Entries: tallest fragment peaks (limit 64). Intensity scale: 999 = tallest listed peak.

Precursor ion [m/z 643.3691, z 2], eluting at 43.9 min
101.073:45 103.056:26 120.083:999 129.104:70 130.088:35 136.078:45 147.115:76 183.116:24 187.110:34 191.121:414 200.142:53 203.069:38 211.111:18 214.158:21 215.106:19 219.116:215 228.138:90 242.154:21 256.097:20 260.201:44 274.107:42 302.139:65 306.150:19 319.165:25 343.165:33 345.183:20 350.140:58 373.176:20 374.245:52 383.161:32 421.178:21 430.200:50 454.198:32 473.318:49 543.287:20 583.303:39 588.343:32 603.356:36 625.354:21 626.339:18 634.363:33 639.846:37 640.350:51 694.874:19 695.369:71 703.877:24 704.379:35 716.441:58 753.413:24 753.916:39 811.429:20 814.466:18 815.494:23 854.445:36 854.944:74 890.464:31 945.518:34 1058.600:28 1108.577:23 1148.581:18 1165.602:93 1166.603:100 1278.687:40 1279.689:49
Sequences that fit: {"QVGDAVIGATLNK": "high"}
Modifications: none
Chemical formula: C55H96N16O19
Theoretical neutral mass: 1284.7038 Da
Cleavages seen: 5 of 12
Neutral mass: 1284.724 Da
Order taken from the database: Q1-V2, G3-V6, G8-T10, L11-N12
Matched peaks:
101.073 45 a1
103.056 26 ?
120.083 999 ?
129.104 70 y1-H2O
130.088 35 y1-NH3
136.078 45 ?
147.115 76 y1
183.116 24 ?
187.110 34 ?
191.121 414 ?
200.142 53 a2
203.069 38 ?
211.111 18 b2-NH3
214.158 21 ?
215.106 19 ?
219.116 215 ?
228.138 90 b2
242.154 21 ?
256.097 20 ?
260.201 44 ?
274.107 42 ?
302.139 65 ?
306.150 19 ?
319.165 25 ?
343.165 33 ?
345.183 20 ?
350.140 58 ?
373.176 20 ?
374.245 52 y3
383.161 32 b4-NH3
421.178 21 ?
430.200 50 ?
454.198 32 b5-NH3
473.318 49 ?
543.287 20 ?
583.303 39 ?
588.343 32 ?
603.356 36 y6
625.354 21 ?
626.339 18 ?
634.363 33 precursor-H2O++
639.846 37 ?
640.350 51 ?
694.874 19 ?
695.369 71 ?
703.877 24 ?
704.379 35 ?
716.441 58 y7
753.413 24 ?
753.916 39 ?
811.429 20 ?
814.466 18 ?
815.494 23 ?
854.445 36 ?
854.944 74 ?
890.464 31 ?
945.518 34 ?
1058.600 28 y11
1108.577 23 ?
1148.581 18 ?
1165.602 93 ?
1166.603 100 ?
1278.687 40 ?
1279.689 49 ?

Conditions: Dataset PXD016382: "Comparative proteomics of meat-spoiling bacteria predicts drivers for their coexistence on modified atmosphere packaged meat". Experimental condition: material: bacterial cells; medium: meat simulation medium; time: exponential growth phase. Enzymatic digestion was performed using trypsin. The mass spectrometer used was Q Exactive HF-X, with HCD as the fragmentation method.